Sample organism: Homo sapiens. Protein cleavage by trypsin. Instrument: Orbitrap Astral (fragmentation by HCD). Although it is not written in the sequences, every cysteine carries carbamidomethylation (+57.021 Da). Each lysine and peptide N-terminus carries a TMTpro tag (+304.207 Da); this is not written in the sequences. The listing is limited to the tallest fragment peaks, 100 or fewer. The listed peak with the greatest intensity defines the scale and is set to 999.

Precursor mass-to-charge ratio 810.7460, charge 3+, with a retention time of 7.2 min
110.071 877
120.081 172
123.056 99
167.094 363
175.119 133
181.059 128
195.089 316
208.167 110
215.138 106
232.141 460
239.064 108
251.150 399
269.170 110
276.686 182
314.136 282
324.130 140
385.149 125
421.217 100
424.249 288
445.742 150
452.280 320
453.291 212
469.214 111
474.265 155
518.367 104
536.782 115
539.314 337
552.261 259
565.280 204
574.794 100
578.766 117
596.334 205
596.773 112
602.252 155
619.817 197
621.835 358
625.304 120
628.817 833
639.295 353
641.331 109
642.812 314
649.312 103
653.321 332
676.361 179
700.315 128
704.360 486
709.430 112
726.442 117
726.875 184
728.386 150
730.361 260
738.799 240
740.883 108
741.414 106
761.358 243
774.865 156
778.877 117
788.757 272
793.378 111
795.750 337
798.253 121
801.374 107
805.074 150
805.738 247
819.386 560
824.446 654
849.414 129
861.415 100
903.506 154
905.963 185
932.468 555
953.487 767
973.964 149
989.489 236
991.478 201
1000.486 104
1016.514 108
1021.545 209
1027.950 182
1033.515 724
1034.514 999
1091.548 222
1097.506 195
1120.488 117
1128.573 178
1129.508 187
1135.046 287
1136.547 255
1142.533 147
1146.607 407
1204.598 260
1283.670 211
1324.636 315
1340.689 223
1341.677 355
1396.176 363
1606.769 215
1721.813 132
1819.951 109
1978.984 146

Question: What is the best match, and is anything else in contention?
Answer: FSGIDEHGHLTIDTELEGR
Est. probability: 0.99
Runners-up: none found

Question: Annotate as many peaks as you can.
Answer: 110.071 -> Imm-H | 120.081 -> Imm-F | 175.119 -> y1 | 232.141 -> y2 | 324.130 -> internal EHG | 452.280 -> b1 | 474.265 -> y4 | 536.782 -> b7-18(2+) | 539.314 -> b2 | 565.280 -> b8-18(2+) | 596.334 -> b3 | 642.812 -> b9(2+) | 704.360 -> y6 | 709.430 -> b4 | 730.361 -> y13-18(2+) | 740.883 -> b11-18(2+) | 801.374 -> y7-18 | 805.074 -> parent-17(3+) | 819.386 -> y7 | 824.446 -> b5 | 861.415 -> y15(2+) | 932.468 -> y8 | 953.487 -> b6 | 1033.515 -> y9 | 1128.573 -> b18(2+) | 1146.607 -> y10 | 1283.670 -> y11 | 1340.689 -> y12 | 1606.769 -> y14 | 1721.813 -> y15 | 1978.984 -> y18